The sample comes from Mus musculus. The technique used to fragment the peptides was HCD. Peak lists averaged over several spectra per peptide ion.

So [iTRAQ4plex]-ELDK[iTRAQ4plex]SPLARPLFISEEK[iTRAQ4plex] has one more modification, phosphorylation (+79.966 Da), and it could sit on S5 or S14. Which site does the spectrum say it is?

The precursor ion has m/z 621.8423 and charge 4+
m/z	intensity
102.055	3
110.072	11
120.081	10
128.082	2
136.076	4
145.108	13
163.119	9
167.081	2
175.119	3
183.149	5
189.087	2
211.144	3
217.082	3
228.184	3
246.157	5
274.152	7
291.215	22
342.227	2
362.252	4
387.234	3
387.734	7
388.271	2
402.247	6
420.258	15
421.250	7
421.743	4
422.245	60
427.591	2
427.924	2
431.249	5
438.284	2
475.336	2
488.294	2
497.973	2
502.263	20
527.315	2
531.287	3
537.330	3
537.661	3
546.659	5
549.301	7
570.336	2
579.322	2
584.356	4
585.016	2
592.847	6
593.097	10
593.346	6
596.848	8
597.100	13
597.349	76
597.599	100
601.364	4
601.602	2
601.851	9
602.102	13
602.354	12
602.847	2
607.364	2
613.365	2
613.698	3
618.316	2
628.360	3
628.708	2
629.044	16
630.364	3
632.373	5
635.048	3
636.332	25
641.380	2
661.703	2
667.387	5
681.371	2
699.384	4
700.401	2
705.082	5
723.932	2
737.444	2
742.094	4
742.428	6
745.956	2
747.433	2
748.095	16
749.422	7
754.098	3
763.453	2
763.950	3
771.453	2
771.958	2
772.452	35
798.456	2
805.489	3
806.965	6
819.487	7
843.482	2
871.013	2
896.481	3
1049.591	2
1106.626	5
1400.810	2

The position is S5, as in [iTRAQ4plex]-ELDK[iTRAQ4plex]S[Phospho]PLARPLFISEEK[iTRAQ4plex]. ion(s): y4+ at 636.332, y5+ at 749.422 and y12++ at 772.452 | fits: S5 | does not fit: S14.

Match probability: 0.99
Fragment assignments: 291.22 y1+ | 420.26 y2+ | 549.30 y3+ | 636.33 y4+ | 749.42 y5+ | 896.48 y6+ | 1106.63 y8+ | 667.39 y10++ | 723.93 y11++ | 772.45 y12++ | 661.70 y14+++ | 274.15 b1+ | 387.23 b2+ | 502.26 b3+ | 387.73 b4++ | 579.32 b12+++ | 402.25 y2-H2O+ | 531.29 y3-H2O+ | 618.32 y4-H2O+ | 763.45 y12-H2O++ | 806.97 y13-H3PO4++ | 843.48 b5-H3PO4+ | 422.25 b5-H3PO4++ | 527.32 b7-H3PO4++ | 745.96 b11-H3PO4++ | 819.49 b12-H3PO4++ | 246.16 a1+ | 597.35 parent-H3PO4++++ | 183.15 int PL-CO | 189.09 int SE-CO | 211.14 int PL | 217.08 int SE | 438.28 int PLAR | 102.06 imm E | 120.08 imm F | 145.11 whole tag | 597.60 parent-H3PO4++++ 13C | 763.95 y12-H2O++ 13C